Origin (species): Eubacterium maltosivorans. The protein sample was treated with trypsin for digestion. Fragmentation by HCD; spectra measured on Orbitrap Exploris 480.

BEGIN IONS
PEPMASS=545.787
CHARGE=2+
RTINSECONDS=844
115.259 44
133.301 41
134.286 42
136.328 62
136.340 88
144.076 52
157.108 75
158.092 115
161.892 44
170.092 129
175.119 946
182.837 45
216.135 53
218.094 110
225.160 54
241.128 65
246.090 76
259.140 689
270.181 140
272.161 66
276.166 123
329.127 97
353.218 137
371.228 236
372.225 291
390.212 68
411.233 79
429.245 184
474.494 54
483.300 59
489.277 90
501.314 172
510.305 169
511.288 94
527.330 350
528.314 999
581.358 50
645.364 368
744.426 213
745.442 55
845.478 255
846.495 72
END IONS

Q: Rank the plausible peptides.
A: NMTVGVVGTGR - 99%

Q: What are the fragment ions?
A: 175.119 y1, 645.364 y7, 845.478 y9, 744.426 y8, 158.092 y1-NH3, 218.094 a2, 329.127 b3-H2O, 489.277 y5, 246.090 b2, 157.108 y1-H2O, 390.212 y4

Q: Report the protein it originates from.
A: Lactate dehydrogenase (CPZ25_012610, A0A4P9C944), residues 144 to 154.

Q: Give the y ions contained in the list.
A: y1, y4, y5, y7, y8 and y9.